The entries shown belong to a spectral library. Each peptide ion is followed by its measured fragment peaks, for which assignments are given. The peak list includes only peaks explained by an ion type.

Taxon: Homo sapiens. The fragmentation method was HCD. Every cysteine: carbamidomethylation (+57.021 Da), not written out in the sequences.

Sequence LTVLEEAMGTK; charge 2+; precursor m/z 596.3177
129.102,"732" [y(1)-H2O+]
130.086,"66" [y(1)-NH3+]
147.112,"164" [y(1)+]
173.127,"172" [int. TV-CO]
183.112,"74" [int. TV-H2O]
185.164,"236" [int. VL-CO]
187.143,"489" [a(2)+]
197.128,"415" [b(2)-H2O+]
201.122,"161" [int. TV]
213.159,"132" [int. VL]
215.139,"410" [b(2)+]
243.133,"58" [int. LE]
248.160,"31" [y(2)+]
296.196,"614" [b(3)-H2O+]
305.181,"255" [y(3)+]
314.205,"60" [b(3)+]
419.200,"35" [y(4)-NH3+]
436.227,"774" [y(4)+]
489.249,"35" [y(9)++]
507.259,"337" [y(5)+]
618.285,"50" [y(6)-H2O+]
636.297,"286" [y(6)+]
747.326,"49" [y(7)-H2O+]
765.342,"995" [y(7)+]
878.426,"999" [y(8)+]
977.495,"822" [y(9)+]
1078.539,"216" [y(10)+]
Match probability: 0.99

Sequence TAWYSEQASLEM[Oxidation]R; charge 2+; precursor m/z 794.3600
101.071,"133" [imm Q]
102.056,"72" [imm E]
136.076,"301" [imm Y]
145.097,"135" [a(2)+]
159.092,"999" [imm W]
173.092,"192" [b(2)+]
175.119,"128" [y(1)+]
201.123,"148" [int. SL]
243.133,"42" [int. LE]
322.156,"338" [y(2)+]
350.150,"75" [int. WY]
359.171,"483" [b(3)+]
437.179,"38" [int. WYS]
451.200,"49" [y(3)+]
494.240,"42" [a(4)+]
522.238,"42" [b(4)+]
564.281,"68" [y(4)+]
587.313,"60" [y(5)-CH4SO+]
615.280,"58" [y(10)++]
651.313,"372" [y(5)+]
658.357,"130" [y(6)-CH4SO+]
699.803,"50" [y(11)-NH3++]
708.314,"162" [y(11)++]
722.350,"252" [y(6)+]
785.853,"62" [precursor-NH3++]
786.415,"153" [y(7)-CH4SO+]
833.386,"54" [y(7)-NH3+]
850.409,"237" [y(7)+]
979.455,"227" [y(8)+]
1002.489,"242" [y(9)-CH4SO+]
1066.485,"678" [y(9)+]
1229.547,"411" [y(10)+]
Match probability: 0.99

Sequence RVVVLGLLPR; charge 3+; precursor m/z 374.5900
112.087,"25" [imm R-NH3]
143.118,"79" [int. LG-CO]
157.108,"28" [y(1)-H2O+]
158.092,"43" [y(1)-NH3+]
171.112,"46" [int. LG]
175.119,"219" [y(1)+]
228.181,"32" [a(2)+]
239.150,"12" [b(2)-NH3+]
254.161,"19" [y(2)-H2O+]
255.145,"268" [y(2)-NH3+]
256.176,"58" [b(2)+]
272.171,"419" [y(2)+]
284.197,"35" [int. LGL]
327.249,"148" [a(3)+]
355.244,"367" [b(3)+]
368.228,"45" [y(3)-NH3+]
385.255,"328" [y(3)+]
426.318,"431" [a(4)+]
437.285,"19" [b(4)-NH3+]
454.313,"999" [b(4)+]
498.339,"179" [y(4)+]
538.336,"11" [y(5)-NH3+]
539.402,"91" [a(5)+]
555.361,"969" [y(5)+]
567.397,"80" [b(5)+]
596.422,"46" [a(6)+]
624.418,"343" [b(6)+]
668.444,"164" [y(6)+]
709.508,"92" [a(7)+]
737.501,"104" [b(7)+]
Match probability: 0.99

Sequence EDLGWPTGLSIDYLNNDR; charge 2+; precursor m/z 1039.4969
102.055,"37" [a(1)+]
136.076,"86" [imm Y]
159.092,"244" [imm W]
171.113,"44" [int. LG]
175.119,"111" [y(1)+]
199.108,"41" [int. PT]
201.123,"43" [int. LS]
216.113,"34" [int. GW-CO]
229.118,"32" [int. DL]
244.108,"102" [int. GW]
245.077,"92" [b(2)+]
256.130,"42" [int. PTG]
340.150,"106" [b(3)-H2O+]
357.192,"37" [int. LGW]
369.213,"52" [int. PTGL]
397.172,"64" [b(4)-H2O+]
415.182,"115" [b(4)+]
518.231,"90" [y(4)+]
573.267,"221" [a(5)+]
601.262,"153" [b(5)+]
739.367,"168" [y(13)++]
832.408,"49" [y(14)++]
909.405,"155" [y(7)+]
1022.482,"74" [y(8)+]
1109.522,"257" [y(9)+]
1222.602,"55" [y(10)+]
1279.630,"136" [y(11)+]
1380.683,"76" [y(12)+]
1459.721,"36" [y(13)-H2O+]
1460.716,"55" [y(13)-H2O+ M+1]
1477.729,"999" [y(13)+]
Match probability: 0.99

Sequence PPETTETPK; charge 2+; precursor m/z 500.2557
129.103,"109" [y(1)-H2O+]
130.087,"13" [y(1)-NH3+]
147.113,"82" [y(1)+]
195.113,"38" [b(2)+]
199.108,"154" [int. TP]
226.156,"149" [y(2)-H2O+]
227.104,"165" [int. PE]
244.166,"559" [y(2)+]
324.156,"29" [b(3)+]
328.153,"32" [int. PET]
345.215,"162" [y(3)+]
425.204,"30" [b(4)+]
442.722,"195" [y(8)-H2O++]
451.728,"999" [y(8)++]
456.243,"24" [y(4)-H2O+]
491.250,"303" [precursor-H2O++]
526.253,"37" [b(5)+]
575.302,"72" [y(5)+]
627.303,"23" [a(6)+]
637.278,"27" [b(6)-H2O+]
655.293,"148" [b(6)+]
658.345,"35" [y(6)-H2O+]
659.288,"39" [int. PETTET]
676.352,"243" [y(6)+]
728.347,"38" [a(7)+]
738.332,"181" [b(7)-H2O+]
756.336,"243" [b(7)+]
787.383,"42" [y(7)-H2O+]
805.396,"205" [y(7)+]
884.443,"75" [y(8)-H2O+]
885.439,"84" [y(8)-H2O+ M+1]
902.451,"655" [y(8)+]
Match probability: 0.99